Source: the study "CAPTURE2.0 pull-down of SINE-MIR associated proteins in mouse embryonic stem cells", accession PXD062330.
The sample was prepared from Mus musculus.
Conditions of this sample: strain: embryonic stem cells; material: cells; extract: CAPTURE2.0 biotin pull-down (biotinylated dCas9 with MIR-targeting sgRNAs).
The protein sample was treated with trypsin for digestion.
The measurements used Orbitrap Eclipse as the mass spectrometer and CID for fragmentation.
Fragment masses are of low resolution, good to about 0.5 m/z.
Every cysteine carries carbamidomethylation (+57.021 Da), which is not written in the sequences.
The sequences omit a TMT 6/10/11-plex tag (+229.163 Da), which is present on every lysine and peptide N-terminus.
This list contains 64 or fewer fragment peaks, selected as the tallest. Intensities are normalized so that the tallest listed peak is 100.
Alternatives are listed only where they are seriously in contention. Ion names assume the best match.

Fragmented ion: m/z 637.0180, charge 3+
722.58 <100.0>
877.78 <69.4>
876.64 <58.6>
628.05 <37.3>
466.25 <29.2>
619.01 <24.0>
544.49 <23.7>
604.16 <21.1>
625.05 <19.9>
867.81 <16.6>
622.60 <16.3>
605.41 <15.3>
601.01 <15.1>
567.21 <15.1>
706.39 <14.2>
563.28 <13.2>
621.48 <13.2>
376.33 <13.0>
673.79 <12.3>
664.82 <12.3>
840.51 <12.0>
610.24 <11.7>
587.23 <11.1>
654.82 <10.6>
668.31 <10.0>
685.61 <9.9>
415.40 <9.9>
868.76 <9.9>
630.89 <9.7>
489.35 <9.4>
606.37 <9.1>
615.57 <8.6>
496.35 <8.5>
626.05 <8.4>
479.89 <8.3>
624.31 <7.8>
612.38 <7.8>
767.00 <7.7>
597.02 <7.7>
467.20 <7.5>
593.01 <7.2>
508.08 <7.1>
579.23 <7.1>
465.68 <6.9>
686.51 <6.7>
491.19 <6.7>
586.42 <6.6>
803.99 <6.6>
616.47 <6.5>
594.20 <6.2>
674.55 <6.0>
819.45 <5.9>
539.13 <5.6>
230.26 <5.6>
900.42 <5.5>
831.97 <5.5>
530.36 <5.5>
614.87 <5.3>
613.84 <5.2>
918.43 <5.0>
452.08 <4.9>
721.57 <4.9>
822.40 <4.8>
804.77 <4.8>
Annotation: 466.25 is y3 +YQR, 822.40 is y6 +LQD, 605.41 is y9^2 +EEE, 415.40 is b3^2 +LKE, 479.89 is b4^2 +E, 544.49 is b5^2 +E, 601.01 is b6^2 +L, 664.82 is b7^2 +Q, 722.58 is b8^2 +D, 803.99 is b9^2 +Y, 563.28 is y4-18, 467.20 is y3 13C
Call: LKEEELQDYQR
Confidence: confident
Formula: C78[13C]8H139N19[15N]2O27
Calculated monoisotopic mass: 1908.0358 Da
Error: -1.9 ppm
Organism: Mus musculus
Order not shown by the fragments: L1-K2, Q10-R11